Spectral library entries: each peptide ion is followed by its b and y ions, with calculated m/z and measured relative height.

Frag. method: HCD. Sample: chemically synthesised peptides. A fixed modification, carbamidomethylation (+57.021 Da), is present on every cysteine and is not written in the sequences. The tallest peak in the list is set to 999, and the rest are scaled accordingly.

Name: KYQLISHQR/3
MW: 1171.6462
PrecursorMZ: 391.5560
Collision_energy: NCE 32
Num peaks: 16
175.119 380 y1
220.622 170 y3++
264.138 160 y4++
292.166 50 b2
303.178 300 y2
320.680 50 y5++
377.222 30 y6++
420.224 120 b3
440.236 320 y3
522.783 40 y8++
527.268 999 y4
533.308 150 b4
640.353 410 y5
646.392 10 b5
753.437 350 y6
881.495 30 y7

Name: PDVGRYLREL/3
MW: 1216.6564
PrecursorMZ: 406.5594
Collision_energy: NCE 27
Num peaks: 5
213.087 50 b2
453.761 70 y7++
503.296 410 y8++
560.809 999 y9++
693.393 10 y5

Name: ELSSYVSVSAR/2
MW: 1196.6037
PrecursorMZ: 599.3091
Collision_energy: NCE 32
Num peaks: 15
175.119 70 y1
243.134 200 b2
246.156 40 y2
330.166 30 b3
333.188 190 y3
391.214 10 y7++
417.198 10 b4
432.257 140 y4
519.289 999 y5
580.261 10 b5
618.357 899 y6
781.420 410 y7
868.452 370 y8
955.484 929 y9
1068.568 10 y10

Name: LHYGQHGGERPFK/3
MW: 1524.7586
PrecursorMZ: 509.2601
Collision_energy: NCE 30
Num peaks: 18
147.113 60 y1
251.150 460 b2
368.680 50 b6++
391.234 10 y3
395.714 10 y7++
397.191 20 b7++
414.214 80 b3
464.243 150 y8++
547.335 20 y4
556.783 210 y10++
599.294 50 b5
638.315 999 y11++
690.334 20 b12++
706.845 150 y12++
733.399 80 y6
790.421 310 y7
927.480 60 y8
1112.560 10 y10

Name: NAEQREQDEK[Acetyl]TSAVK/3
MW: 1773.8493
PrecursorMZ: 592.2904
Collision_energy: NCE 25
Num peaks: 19
147.113 40 y1
186.087 180 b2
315.130 50 b3
338.205 10 y6++
402.727 20 y7++
404.250 20 y4
428.699 20 b7++
460.240 20 y8++
486.212 20 b8++
505.298 70 y5
550.734 10 b9++
635.787 10 b10++
666.841 80 y11++
675.404 70 y6
730.871 370 y12++
795.392 999 y13++
804.446 50 y7
830.910 170 y14++
919.473 40 y8

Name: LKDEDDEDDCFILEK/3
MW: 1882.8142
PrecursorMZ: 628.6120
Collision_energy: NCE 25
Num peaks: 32
147.113 340 y1
242.186 160 b2
276.155 420 y2
325.200 60 y5++
357.213 50 b3
358.659 120 b6++
389.239 939 y3
405.215 230 y6++
423.180 110 b7++
462.728 100 y7++
480.693 250 b8++
486.256 60 b4
502.324 569 y4
520.242 80 y8++
538.207 280 b9++
584.763 10 y9++
601.283 170 b5
618.222 90 b10++
649.392 999 y5
691.756 80 b11++
716.310 420 b6
748.298 70 b12++
809.423 589 y6
845.352 220 b7
885.872 90 y14++
924.450 440 y7
960.379 250 b8
1039.476 460 y8
1075.406 300 b9
1235.437 150 b10
1382.505 210 b11
1495.589 50 b12

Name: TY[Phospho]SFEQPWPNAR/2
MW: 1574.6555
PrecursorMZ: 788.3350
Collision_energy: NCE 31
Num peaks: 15
175.119 50 y1
246.156 20 y2
345.085 390 b2
360.199 40 y3
432.117 230 b3
457.252 490 y4
579.185 70 b4
643.331 80 y5
708.228 90 b5
740.384 999 y6
836.286 30 b6
868.442 230 y7
997.485 210 y8
1144.553 110 y9
1231.585 290 y10

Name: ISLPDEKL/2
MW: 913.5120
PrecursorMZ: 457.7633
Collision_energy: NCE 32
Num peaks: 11
132.102 30 y1
201.123 260 b2
260.197 240 y2
301.163 130 y5++
357.705 40 y6++
389.239 210 y3
504.266 80 y4
601.319 999 y5
714.403 200 y6
783.425 30 b7
801.435 280 y7

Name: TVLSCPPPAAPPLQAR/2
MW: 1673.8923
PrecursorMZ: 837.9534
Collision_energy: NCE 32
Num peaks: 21
175.119 60 y1
201.123 280 b2
246.156 10 y2
314.207 150 b3
374.215 70 y3
401.239 70 b4
460.769 100 y9++
509.296 549 y10++
557.822 999 y11++
561.270 20 b5
637.837 60 y12++
658.323 20 b6
681.404 500 y6
752.441 110 y7
823.478 20 y8
920.531 270 y9
994.503 20 b10
1017.584 390 y10
1114.637 969 y11
1274.667 80 y12
1361.699 50 y13

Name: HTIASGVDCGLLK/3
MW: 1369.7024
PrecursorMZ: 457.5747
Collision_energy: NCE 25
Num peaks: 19
147.113 160 y1
239.114 70 b2
260.197 90 y2
352.198 60 b3
353.184 120 y6++
373.281 20 y3
402.718 20 y7++
423.235 120 b4
430.302 130 y4
510.267 30 b5
567.289 649 b6
590.333 220 y5
666.357 80 b7
705.360 999 y6
781.384 40 b8
804.428 60 y7
861.450 30 y8
998.436 40 b10
1111.520 20 b11

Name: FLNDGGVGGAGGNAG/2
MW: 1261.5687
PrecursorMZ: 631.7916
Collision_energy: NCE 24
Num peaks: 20
147.076 709 y2
261.119 161 y3
261.160 628 b2
375.162 258 y5
375.203 338 b3
446.199 177 y6
490.230 354 b4
503.221 322 y7
547.251 97 b5
560.242 999 y8
604.273 258 b6
659.311 161 y9
703.341 532 b7
760.362 193 b8
773.354 161 y11
817.384 177 b9
888.421 451 b10
945.442 145 b11
1002.464 177 b12
1116.507 516 b13

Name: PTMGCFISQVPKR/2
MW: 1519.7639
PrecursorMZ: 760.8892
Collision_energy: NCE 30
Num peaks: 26
175.119 400 y1
199.108 390 b2
303.214 20 y2
330.148 90 b3
387.170 90 b4
400.267 929 y3
499.335 230 y4
547.200 130 b5
567.808 30 y9++
596.319 639 y10++
627.394 140 y5
661.839 500 y11++
694.269 190 b6
712.363 380 y12++
714.426 999 y6
807.353 170 b7
827.510 549 y7
894.385 30 b8
974.578 559 y8
1022.443 90 b9
1121.512 200 b10
1134.609 290 y9
1191.630 100 y10
1218.565 999 b11
1322.671 569 y11
1423.719 150 y12

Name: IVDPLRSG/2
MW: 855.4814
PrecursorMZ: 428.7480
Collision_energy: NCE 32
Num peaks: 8
213.160 80 b2
265.158 50 y5++
319.172 20 y3
328.187 30 b3
432.257 30 y4
529.309 999 y5
644.336 360 y6
743.405 120 y7

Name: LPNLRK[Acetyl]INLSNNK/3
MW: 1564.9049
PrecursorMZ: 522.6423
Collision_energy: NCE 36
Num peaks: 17
147.113 260 y1
211.144 80 b2
261.156 240 y2
325.187 30 b3
375.199 150 y3
382.742 130 b6++
462.231 420 y4
496.306 170 b8++
564.828 100 y9++
575.315 170 y5
621.370 320 y10++
678.391 949 y11++
689.358 210 y6
726.918 999 y12++
764.478 190 b6
802.442 20 y7
991.605 170 b8